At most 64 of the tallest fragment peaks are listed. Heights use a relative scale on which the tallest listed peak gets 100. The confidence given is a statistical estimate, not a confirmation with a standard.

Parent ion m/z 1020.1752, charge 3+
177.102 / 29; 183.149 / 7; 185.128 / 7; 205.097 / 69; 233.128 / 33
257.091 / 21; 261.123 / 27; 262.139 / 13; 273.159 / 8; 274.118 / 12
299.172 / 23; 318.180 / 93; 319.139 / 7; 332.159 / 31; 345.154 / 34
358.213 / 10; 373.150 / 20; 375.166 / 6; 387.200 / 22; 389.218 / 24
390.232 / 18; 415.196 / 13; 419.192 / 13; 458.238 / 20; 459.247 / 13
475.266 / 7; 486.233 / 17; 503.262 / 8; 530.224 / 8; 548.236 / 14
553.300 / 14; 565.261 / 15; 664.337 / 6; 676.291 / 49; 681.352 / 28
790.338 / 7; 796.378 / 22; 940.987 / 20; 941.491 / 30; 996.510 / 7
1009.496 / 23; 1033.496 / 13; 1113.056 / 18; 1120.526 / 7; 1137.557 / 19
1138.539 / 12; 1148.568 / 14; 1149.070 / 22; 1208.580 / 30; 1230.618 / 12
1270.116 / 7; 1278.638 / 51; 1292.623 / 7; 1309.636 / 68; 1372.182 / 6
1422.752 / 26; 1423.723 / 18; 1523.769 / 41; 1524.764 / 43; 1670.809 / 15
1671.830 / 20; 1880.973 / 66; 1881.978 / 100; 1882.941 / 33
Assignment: GFLANPYASEQPLFTITAQNVDQYKDK [99%]
Mods: none
Calculated monoisotopic mass: 3057.5084 Da
Precursor mass error: -1.5 ppm
Intensity explained: 78%
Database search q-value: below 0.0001
Organism: Pseudomonas aeruginosa
Identified fragments: 1881.98 -> y(16) iso1, 318.18 -> b(3), 205.10 -> b(2), 1309.64 -> y(11), 1880.97 -> y(16), 1278.64 -> y(22)^2+, 676.29 -> int(PYASEQ), 1524.76 -> y(13) iso1, 1523.77 -> y(13), 233.13 -> int(PY-CO), 332.16 -> int(PYA), 941.49 -> y(16)^2+ iso1, 1208.58 -> y(10), 177.10 -> a(2), 681.35 -> y(5), 261.12 -> int(PY), 389.22 -> b(4), 299.17 -> int(LAN), 1009.50 -> y(8), 796.38 -> y(6), 1149.07 -> y(20)^2+ iso1, 940.99 -> y(16)^2+, 1137.56 -> y(9), 1113.06 -> y(19)^2+, 390.23 -> y(3), 486.23 -> b(5)-NH3, 1670.81 -> y(14), 553.30 -> y(4), 548.24 -> int(PYASE), 1148.57 -> y(20)^2+, 419.19 -> int(PYAS), 415.20 -> int(TAQN), 262.14 -> y(2), 358.21 -> int(PLF), 503.26 -> b(5), 185.13 -> int(LA), 1120.53 -> y(9)-NH3, 996.51 -> y(17)-NH3^2+, 1270.12 -> y(22)-NH3^2+, 475.27 -> a(5), 1292.62 -> y(11)-NH3, 664.34 -> y(5)-NH3, 375.17 -> int(NPY)

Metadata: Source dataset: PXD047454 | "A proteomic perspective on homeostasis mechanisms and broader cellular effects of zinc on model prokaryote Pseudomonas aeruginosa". In terms of species, the sample is from Pseudomonas aeruginosa PAO1. Recorded for this sample: material: cells; medium: M9 minimal medium; time: 16 h (mid-log phase). Digest: trypsin. These spectra were measured on Q Exactive.